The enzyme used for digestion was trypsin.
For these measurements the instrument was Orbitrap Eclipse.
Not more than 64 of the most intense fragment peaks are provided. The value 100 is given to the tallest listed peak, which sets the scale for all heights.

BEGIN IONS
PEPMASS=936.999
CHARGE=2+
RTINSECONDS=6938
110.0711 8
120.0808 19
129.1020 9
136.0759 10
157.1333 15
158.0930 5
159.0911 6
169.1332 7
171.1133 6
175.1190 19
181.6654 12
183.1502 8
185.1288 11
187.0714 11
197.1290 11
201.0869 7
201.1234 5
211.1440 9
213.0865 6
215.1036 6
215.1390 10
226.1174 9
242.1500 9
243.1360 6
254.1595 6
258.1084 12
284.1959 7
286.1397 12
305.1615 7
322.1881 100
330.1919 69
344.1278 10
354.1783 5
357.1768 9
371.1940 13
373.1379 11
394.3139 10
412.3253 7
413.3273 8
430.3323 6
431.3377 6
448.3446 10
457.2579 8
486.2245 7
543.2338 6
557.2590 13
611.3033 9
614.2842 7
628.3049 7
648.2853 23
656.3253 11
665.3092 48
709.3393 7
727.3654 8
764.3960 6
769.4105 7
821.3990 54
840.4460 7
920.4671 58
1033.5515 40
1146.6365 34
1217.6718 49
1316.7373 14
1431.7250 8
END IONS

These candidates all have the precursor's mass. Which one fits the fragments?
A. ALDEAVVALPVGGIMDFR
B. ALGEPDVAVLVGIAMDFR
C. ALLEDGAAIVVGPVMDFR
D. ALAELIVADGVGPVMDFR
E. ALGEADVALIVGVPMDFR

Candidate E. Matched b and y ions per candidate: 4 for A, 5 for B, 5 for C, 5 for D and 16 for E.

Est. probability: 0.99
Peaks accounted for: y2 322.1881; y8 920.4671; y7 821.3990; y11 1217.6718; y5 665.3092; y9 1033.5515; y10 1146.6365; y5-NH3 648.2853; imm F 120.0808; y1 175.1190; a2 157.1333; y12 1316.7373; b4 371.1940; b6 557.2590; internal GEA 258.1084; internal ADV 286.1397; internal GEAD 373.1379; internal GE 187.0714; internal VP 197.1290; b7 656.3253; b2 185.1288; internal PMD 344.1278; b3 242.1500; internal ADVA 357.1768; b8 727.3654; b9 840.4460; internal VAL 284.1959; internal VP-CO 169.1332; y2-NH3 305.1615; internal EA 201.0869; internal LG 171.1133; internal DV 215.1036; y1-NH3 158.0930